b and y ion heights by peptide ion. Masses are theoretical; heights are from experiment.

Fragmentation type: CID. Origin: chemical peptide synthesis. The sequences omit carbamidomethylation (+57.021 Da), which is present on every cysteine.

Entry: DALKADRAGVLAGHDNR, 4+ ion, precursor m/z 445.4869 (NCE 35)
175.119=3[y_1] 181.087=1[y_4 3+] 187.071=8[b_2] 200.095=1[y_5 3+] 223.774=1[y_6 3+]
250.147=1[b_5 2+] 257.477=1[b_7 3+] 261.468=1[y_7 3+] 271.128=25[y_4 2+] 281.156=1[b_8 3+]
289.162=42[y_2] 294.491=1[y_8 3+] 299.638=15[y_5 2+] 300.155=15[b_3] 300.163=15[b_9 3+]
307.661=1[b_6 2+] 313.498=1[y_9 3+] 333.186=1[b_10 3+] 335.157=9[y_6 2+] 370.880=7[b_11 3+]
385.711=6[b_7 2+] 389.211=37[y_11 3+] 391.699=4[y_7 2+] 394.559=2[b_12 3+] 404.189=28[y_3]
413.567=3[b_13 3+] 421.230=5[b_8 2+] 427.553=14[y_12 3+] 441.233=1[y_8 2+] 449.741=4[b_9 2+]
451.232=25[y_13 3+] 459.253=7[b_14 3+] 469.744=5[y_9 2+] 493.931=100[y_14 3+] 497.595=46[b_15 3+]
499.275=11[b_10 2+] 499.287=11[b_5] 505.262=5[y_10 2+] 535.609=4[b_16 3+] 541.248=15[y_4]
555.817=10[b_11 2+] 583.313=2[y_11 2+] 591.336=4[b_12 2+] 598.269=17[y_5] 614.314=7[b_6]
619.846=14[b_13 2+] 640.826=2[y_12 2+] 669.306=9[y_6] 676.345=16[y_13 2+] 688.376=1[b_14 2+]
740.392=2[y_14 2+] 745.889=1[b_15 2+] 770.416=1[b_7] 782.390=1[y_7] 841.453=1[b_8]
881.459=1[y_8] 898.474=1[b_9] 938.480=1[y_9] 997.543=1[b_10]

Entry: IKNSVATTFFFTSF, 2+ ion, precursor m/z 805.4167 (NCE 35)
242.186=2[b_2] 253.118=16[y_2] 354.166=22[y_3] 356.229=4[b_3] 408.235=1[b_8 2+]
443.261=5[b_4] 501.234=26[y_4] 542.330=68[b_5] 555.303=3[b_10 2+] 613.367=62[b_6]
628.837=7[b_11 2+] 648.303=56[y_5] 679.361=17[b_12 2+] 714.414=100[b_7] 722.877=36[b_13 2+]
748.875=3[y_13 2+] 795.371=32[y_6] 815.462=25[b_8] 896.419=40[y_7] 962.531=86[b_9]
997.467=48[y_8] 1068.504=87[y_9] 1109.599=88[b_10] 1167.572=10[y_10] 1254.604=3[y_11]
1256.667=92[b_11] 1357.715=47[b_12] 1368.647=14[y_12] 1444.747=2[b_13] 1496.742=1[y_13]

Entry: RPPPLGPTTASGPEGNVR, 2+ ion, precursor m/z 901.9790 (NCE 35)
254.161=3[b_2] 274.187=1[y_2] 351.214=1[b_3] 388.230=1[y_3] 445.252=94[y_4]
448.267=3[b_4] 459.264=1[b_9 2+] 494.246=1[y_10 2+] 538.298=1[b_11 2+] 561.351=6[b_5]
566.809=3[b_12 2+] 574.294=1[y_5] 593.297=1[y_12 2+] 615.336=1[b_13 2+] 618.372=10[b_6]
621.807=1[y_13 2+] 671.347=11[y_6] 678.349=1[y_14 2+] 708.367=2[b_15 2+] 726.876=12[y_15 2+]
728.369=15[y_7] 775.402=100[y_16 2+] 814.923=12[b_17 2+] 815.401=30[y_8] 816.473=10[b_8]
886.438=14[y_9] 987.485=10[y_10] 988.557=27[b_10] 1075.589=22[b_11] 1088.533=4[y_11]
1132.611=27[b_12] 1185.586=14[y_12] 1229.664=1[b_13] 1242.607=25[y_13] 1358.706=94[b_14]
1415.728=9[b_15] 1452.744=32[y_15] 1529.771=8[b_16] 1549.797=46[y_16] 1628.839=28[b_17]
1646.850=47[y_17]

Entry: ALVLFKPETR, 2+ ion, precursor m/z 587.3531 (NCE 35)
175.119=1[y_1] 185.128=11[b_2] 276.167=61[y_2] 284.197=35[b_3] 315.682=4[y_5 2+]
385.252=1[b_7 2+] 389.216=8[y_6 2+] 397.281=15[b_4] 405.209=1[y_3] 445.758=39[y_7 2+]
449.773=1[b_8 2+] 495.293=77[y_8 2+] 500.297=2[b_9 2+] 502.262=87[y_4] 544.349=18[b_5]
551.835=8[y_9 2+] 630.357=59[y_5] 672.444=3[b_6] 769.497=1[b_7] 777.425=100[y_6]
890.509=46[y_7] 898.540=56[b_8] 989.578=11[y_8] 999.587=2[b_9] 1102.662=1[y_9]

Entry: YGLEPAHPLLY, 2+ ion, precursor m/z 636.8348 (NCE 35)
182.081=2[y_1] 221.092=7[b_2] 295.165=19[y_2] 334.176=14[b_3] 405.729=1[y_7 2+]
408.249=1[y_3] 463.219=39[b_4] 470.250=1[y_8 2+] 489.756=8[b_9 2+] 505.302=20[y_4]
526.792=9[y_9 2+] 546.298=93[b_10 2+] 555.303=1[y_10 2+] 560.271=1[b_5] 631.309=1[b_6]
642.361=1[y_5] 713.398=2[y_6] 768.367=23[b_7] 810.451=100[y_7] 865.420=1[b_8]
939.493=23[y_8] 978.504=23[b_9] 1052.578=5[y_9] 1091.588=18[b_10] 1109.599=4[y_10]

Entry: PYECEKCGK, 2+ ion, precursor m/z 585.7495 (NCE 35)
204.134=1[y_2] 246.634=6[y_4 2+] 261.123=29[b_2] 311.155=2[y_5 2+] 364.165=7[y_3]
390.166=26[b_3] 391.170=11[y_6 2+] 404.171=4[b_6 2+] 455.691=11[y_7 2+] 484.186=7[b_7 2+]
512.697=11[b_8 2+] 537.223=38[y_8 2+] 550.197=33[b_4] 621.302=4[y_5] 679.239=4[b_5]
781.333=6[y_6] 807.334=7[b_6] 910.376=100[y_7] 967.365=3[b_7] 1024.386=7[b_8]
1073.439=19[y_8]

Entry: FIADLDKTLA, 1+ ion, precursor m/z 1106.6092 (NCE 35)
332.197=2[b_3] 432.282=9[y_4] 447.224=10[b_4] 547.309=4[y_5] 560.308=9[b_5]
660.393=6[y_6] 675.335=33[b_6] 775.420=6[y_7] 803.430=27[b_7] 846.457=6[y_8]
904.477=83[b_8] 959.541=1[y_9] 1017.562=100[b_9]